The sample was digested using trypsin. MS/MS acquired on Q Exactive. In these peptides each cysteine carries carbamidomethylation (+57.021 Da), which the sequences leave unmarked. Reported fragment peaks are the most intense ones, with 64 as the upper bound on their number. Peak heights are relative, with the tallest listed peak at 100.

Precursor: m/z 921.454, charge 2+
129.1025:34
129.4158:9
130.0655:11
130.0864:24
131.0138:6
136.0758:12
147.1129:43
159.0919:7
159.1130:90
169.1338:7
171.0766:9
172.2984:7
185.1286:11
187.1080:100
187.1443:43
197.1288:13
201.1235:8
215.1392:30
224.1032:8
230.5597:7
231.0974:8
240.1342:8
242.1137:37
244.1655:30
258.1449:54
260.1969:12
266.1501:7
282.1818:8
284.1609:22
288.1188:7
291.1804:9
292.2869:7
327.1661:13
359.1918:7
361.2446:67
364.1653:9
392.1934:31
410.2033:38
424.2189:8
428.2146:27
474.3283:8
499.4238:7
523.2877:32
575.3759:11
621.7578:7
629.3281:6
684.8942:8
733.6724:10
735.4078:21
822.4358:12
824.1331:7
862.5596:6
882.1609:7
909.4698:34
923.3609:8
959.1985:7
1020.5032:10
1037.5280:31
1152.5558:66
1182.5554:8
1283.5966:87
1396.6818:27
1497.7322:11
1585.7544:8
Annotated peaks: b2 at 187.11, a2 at 159.11, y11 at 1283.60, y3 at 361.24, y10 at 1152.56, b3 at 258.14, y1 at 147.11, internal TL-CO at 187.14, y1-H2O at 129.10, y8 at 909.47, y9 at 1037.53, internal TL at 215.14, y12 at 1396.68, b5-H2O at 428.21, y1-NH3 at 130.09, y6 at 735.41, internal TL-H2O at 197.13, b4-H2O at 327.17, y2 at 260.20, y7 at 822.44, y5 at 575.38, y13 at 1497.73, y9-NH3 at 1020.50, y4 at 474.33, b3-H2O at 240.13, internal VAST at 359.19
Peptide: SVASTLMDQSSCTITLK
Conf.: almost certain, 99%
Lower-ranked matches: none found
Modifications: only the fixed ones; Chemical formula: C75H132N20O29S2; Cleavages seen: 15 of 16; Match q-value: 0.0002; Neutral mass: 1840.893 Da